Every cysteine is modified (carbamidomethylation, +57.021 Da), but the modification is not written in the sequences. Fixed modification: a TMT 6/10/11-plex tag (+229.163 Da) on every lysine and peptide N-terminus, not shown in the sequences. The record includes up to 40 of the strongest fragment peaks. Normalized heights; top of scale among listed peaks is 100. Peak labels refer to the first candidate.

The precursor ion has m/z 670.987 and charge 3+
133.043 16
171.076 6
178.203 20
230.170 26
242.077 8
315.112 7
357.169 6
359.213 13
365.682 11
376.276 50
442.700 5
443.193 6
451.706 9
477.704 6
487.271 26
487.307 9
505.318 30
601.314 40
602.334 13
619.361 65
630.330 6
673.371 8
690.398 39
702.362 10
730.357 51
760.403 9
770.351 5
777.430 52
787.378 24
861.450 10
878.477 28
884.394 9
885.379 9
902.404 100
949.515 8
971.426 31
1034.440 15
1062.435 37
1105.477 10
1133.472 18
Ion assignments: imm. C(cam) = 133.04, intact tag = 230.17, b1 = 359.21, y1 = 376.28, b2 = 487.27, y2-H2O = 487.31, y2 = 505.32, b3 = 601.31, y3-NH3 = 602.33, y3 = 619.36, y4-NH3 = 673.37, y4 = 690.40, a4 = 702.36, b4 = 730.36, y5-NH3 = 760.40, b5-NH3 = 770.35, y5 = 777.43, b5 = 787.38, y6-NH3 = 861.45, y6 = 878.48, b6-H2O = 884.39, b6-NH3 = 885.38, b6 = 902.40, y7 = 949.52, a7 = 1034.44, b7 = 1062.44, a8 = 1105.48, b8 = 1133.47
Putative peptide: EQNEGDCATSANEK (confident)
Share of listed intensity explained: 86%
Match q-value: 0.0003
Source protein: Large ribosomal subunit protein uL10m (Mrpl10, Q3TBW2)
Order not fixed by the main ion series: none

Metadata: Sampled organism(s): Mus musculus. Experimental condition: run type: fraction series; material: liver; genotype: Hlcs floxed; time: 24 h fasted; tmt mix: eGFP-injected control and iCre-injected Hlcs liver knockout; fraction: 14. Digestion: trypsin. Instrument and fragmentation method: Orbitrap Fusion Lumos, HCD.